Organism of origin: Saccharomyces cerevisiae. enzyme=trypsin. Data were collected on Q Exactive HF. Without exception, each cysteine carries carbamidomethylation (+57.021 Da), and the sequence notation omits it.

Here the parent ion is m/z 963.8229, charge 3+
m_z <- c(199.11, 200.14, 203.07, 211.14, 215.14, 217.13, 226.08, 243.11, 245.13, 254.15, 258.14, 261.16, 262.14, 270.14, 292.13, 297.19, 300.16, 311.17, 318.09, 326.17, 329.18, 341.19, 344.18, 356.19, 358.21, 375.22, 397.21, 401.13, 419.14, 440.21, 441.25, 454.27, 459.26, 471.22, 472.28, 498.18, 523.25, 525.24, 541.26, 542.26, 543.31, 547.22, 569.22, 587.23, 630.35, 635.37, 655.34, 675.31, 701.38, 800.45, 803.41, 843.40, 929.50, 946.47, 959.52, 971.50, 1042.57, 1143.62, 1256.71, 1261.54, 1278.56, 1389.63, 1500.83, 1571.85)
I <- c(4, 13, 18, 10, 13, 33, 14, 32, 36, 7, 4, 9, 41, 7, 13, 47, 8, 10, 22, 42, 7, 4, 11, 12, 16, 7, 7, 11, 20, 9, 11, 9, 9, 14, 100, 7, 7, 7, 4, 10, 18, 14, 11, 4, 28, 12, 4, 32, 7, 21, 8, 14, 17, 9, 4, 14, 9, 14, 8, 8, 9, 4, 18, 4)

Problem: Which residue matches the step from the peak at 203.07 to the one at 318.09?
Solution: The interval measures 115.02 and matches aspartate (D), residue mass 115.03.

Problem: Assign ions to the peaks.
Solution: 199.11 -> internal TP, 200.14 -> internal AK, 203.07 -> b2, 211.14 -> internal PL, 215.14 -> internal LT, 217.13 -> internal PF-CO, 245.13 -> internal PF, 258.14 -> internal GIS, 262.14 -> y2, 270.14 -> internal TPA, 297.19 -> internal PAK, 300.16 -> internal LEG, 318.09 -> b3, 326.17 -> internal PLD, 329.18 -> internal GISA, 344.18 -> internal TLE, 358.21 -> internal PFL, 375.22 -> y3, 397.21 -> internal APLD, 401.13 -> b4-H2O, 419.14 -> b4, 454.27 -> y4-H2O, 459.26 -> internal PFLT, 472.28 -> y4, 498.18 -> b5-H2O, 543.31 -> y5, 547.22 -> internal PSSSGM, 569.22 -> b6-H2O, 587.23 -> b6, 630.35 -> y6, 800.45 -> y8, 929.50 -> y9, 1042.57 -> y10, 1143.62 -> y11, 1256.71 -> y12, 1261.54 -> b13, 1389.63 -> b14, 1500.83 -> y14

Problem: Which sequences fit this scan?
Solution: SDDTPAKPSSSGMKPFLTLEGISAPLDK - 99%